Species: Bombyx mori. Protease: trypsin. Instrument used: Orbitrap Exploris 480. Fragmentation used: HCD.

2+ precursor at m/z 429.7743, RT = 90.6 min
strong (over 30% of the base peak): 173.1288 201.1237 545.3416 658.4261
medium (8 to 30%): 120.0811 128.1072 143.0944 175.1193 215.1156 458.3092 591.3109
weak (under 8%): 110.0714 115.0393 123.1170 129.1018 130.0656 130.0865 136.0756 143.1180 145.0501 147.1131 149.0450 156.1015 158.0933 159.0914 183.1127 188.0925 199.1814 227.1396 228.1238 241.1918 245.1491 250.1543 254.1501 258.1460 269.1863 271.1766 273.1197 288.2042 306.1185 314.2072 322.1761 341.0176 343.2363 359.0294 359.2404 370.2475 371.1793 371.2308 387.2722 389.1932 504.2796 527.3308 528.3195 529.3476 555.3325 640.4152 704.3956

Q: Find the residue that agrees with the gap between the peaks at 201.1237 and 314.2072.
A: The distance between the peaks is 113.0835, which fits the residue mass of leucine or isoleucine (L/I), 113.0841.

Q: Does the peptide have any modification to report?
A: Negative.

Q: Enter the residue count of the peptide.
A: Length: 8 residues.

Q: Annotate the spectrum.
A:
y1 +R: 175.1193
y2 +L: 288.2042
y3 +V: 387.2722
y4 +A: 458.3092
y5 +S: 545.3416
y6 +L: 658.4261
b2 +SL: 201.1237
b3 +L: 314.2072
y1-NH3: 158.0933
y2-NH3: 271.1766
y3-NH3: 370.2475
y5-H2O: 527.3308
y5-NH3: 528.3195
y6-H2O: 640.4152
b2-H2O: 183.1127
a2: 173.1288
internal-SAV: 258.1460
internal-LSAV: 371.2308

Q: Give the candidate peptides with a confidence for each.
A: SLLSAVLR
Estimated confidence: secure, 99%

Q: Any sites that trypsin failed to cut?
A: No missed cleavages.

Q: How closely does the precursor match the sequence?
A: Against the calculated m/z of 429.7740, the error is +0.7 ppm.

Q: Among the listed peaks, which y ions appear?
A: y1, y2, y3, y4, y5 and y6.

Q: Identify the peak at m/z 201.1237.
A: The peak at m/z 201.1237 is b2: the first 2 residues (SL), charge 1+.